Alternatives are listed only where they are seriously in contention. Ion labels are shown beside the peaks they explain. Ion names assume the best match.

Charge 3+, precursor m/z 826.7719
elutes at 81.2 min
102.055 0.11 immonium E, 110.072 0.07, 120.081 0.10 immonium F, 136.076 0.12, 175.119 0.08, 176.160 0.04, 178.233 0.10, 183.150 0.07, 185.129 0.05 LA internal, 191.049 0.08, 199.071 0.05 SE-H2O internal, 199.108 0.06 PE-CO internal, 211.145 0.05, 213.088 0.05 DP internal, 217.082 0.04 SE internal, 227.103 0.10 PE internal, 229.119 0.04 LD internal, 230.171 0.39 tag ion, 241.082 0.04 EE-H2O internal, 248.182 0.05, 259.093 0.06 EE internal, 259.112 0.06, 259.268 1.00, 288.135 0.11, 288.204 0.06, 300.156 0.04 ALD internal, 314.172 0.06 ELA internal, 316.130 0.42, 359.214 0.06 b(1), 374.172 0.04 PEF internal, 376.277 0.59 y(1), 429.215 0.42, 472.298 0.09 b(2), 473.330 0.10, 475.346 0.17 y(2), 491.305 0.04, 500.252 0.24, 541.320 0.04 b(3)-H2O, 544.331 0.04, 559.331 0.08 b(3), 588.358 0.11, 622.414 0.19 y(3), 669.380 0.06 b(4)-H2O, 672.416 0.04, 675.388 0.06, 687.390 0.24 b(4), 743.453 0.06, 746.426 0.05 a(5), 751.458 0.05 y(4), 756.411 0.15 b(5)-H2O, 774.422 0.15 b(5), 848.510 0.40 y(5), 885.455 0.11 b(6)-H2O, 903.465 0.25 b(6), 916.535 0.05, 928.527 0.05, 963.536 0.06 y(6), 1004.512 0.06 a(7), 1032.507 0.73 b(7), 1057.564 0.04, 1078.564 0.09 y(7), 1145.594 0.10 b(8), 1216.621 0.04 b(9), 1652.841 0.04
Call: [TMT6plex]-ELSQSEELAALDDPEFVK[TMT6plex]
Estimated probability: 0.99
Modified residues: a TMT 6/10/11-plex tag on the N-terminus and a TMT 6/10/11-plex tag on K18
Calculated monoisotopic mass: 2477.2943 Da
Explained intensity: 58%
Backbone bonds with an ion: 16 of 17
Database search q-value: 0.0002
Species: Bacillus subtilis
Order not fixed by the main ion series: A10-L11

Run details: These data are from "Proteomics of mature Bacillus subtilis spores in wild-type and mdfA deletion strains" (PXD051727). Species: Bacillus subtilis PY79. Sample details: strain: PY79; material: mature spores; extract: high pH reversed-phase peptide fraction; fraction: 1. The digesting enzyme was trypsin. Source instrument: Orbitrap Fusion.